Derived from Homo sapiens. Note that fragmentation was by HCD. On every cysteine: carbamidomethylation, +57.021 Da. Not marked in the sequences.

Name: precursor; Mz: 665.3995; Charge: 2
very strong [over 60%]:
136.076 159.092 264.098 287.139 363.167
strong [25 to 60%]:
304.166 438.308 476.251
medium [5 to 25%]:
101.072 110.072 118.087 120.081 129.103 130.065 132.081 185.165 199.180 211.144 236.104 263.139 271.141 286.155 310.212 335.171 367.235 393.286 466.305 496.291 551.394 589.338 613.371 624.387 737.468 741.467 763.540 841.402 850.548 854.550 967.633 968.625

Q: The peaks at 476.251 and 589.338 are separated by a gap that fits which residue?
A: gap=113.087; residue=leucine or isoleucine (L/I); residue mass=113.084

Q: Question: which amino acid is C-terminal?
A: The residue is valine (V).

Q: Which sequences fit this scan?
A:
1. [Carbamyl]-GYVIIKPLVWV: very high

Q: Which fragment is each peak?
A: 118.087 [y1], 304.166 [y2], 613.371 [y5], 741.467 [y6], 854.550 [y7], 967.633 [y8], 264.098 [b2], 363.167 [b3], 476.251 [b4], 589.338 [b5], 286.155 [y2-H2O], 236.104 [a2], 335.171 [a3], 211.144 [int(PL)], 263.139 [int(YV)], 310.212 [int(PLV)], 438.308 [int(KPLV)], 496.291 [int(PLVW)], 136.076 [immonium Y], 159.092 [immonium W]

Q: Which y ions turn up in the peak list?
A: y1, y2, y5, y6, y7 and y8.

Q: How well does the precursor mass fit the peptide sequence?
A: The calculated m/z equals 665.4001; accordingly, the error equals -0.9 ppm.

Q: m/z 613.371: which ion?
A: The peak at m/z 613.371 is the ion y5, which here means the last 5 residues (PLVWV), charge 1+.